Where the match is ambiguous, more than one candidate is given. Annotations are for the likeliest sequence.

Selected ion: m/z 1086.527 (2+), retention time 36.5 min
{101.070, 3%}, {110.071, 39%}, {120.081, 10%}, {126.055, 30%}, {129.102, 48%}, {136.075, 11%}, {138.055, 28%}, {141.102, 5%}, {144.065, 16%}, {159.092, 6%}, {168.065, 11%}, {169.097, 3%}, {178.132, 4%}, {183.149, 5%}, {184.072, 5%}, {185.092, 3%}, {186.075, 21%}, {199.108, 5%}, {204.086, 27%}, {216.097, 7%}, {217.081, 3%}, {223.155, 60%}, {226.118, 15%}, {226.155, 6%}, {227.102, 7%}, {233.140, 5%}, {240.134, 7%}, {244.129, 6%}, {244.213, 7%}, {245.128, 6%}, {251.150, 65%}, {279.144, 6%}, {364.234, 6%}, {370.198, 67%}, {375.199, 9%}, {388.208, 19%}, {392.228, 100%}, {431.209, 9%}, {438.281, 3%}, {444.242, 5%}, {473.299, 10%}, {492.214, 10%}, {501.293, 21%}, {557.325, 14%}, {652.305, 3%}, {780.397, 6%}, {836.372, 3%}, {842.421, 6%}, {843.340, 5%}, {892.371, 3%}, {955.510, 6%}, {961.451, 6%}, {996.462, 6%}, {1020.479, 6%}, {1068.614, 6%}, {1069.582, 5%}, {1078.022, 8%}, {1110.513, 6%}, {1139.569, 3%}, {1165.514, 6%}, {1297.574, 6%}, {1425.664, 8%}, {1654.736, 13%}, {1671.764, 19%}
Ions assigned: y3 375.199, y5 652.305, y6 780.397, y8 996.462, y9 1110.513, y13 1671.764, y13++ 836.372, y15++ 961.451, b2 251.150, b3 388.208, b4 501.293, b13++ 842.421, b16++ 1020.479, y13-NH3 1654.736, b2-H2O 233.140, b3-H2O 370.198, a2 223.155, a4 473.299, p-NH3++ 1078.022, int SE 217.081, int PF 245.128, int IHL 364.234, int PFW 431.209, Imm-H 110.071, Imm-F 120.081, Imm-Y 136.075, Imm-W 159.092
Peptide call: HIHLPFWMNSEKYNKNN (prob. 0.99)
Modified residues: none
Elemental formula: C99H142N28O26S
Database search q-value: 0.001
From protein: Allergen Cr-PI (LOC103514781, A0A1S4EI64)
Protein positions: 237-253
Organism: Diaphorina citri
Order not shown by the fragments: H1-I2, P5-M8, S10-E11, K15-N16

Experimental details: The origin of the sample is Diaphorina citri. The workflow contained no protease digestion step. Measured on Orbitrap Fusion Lumos.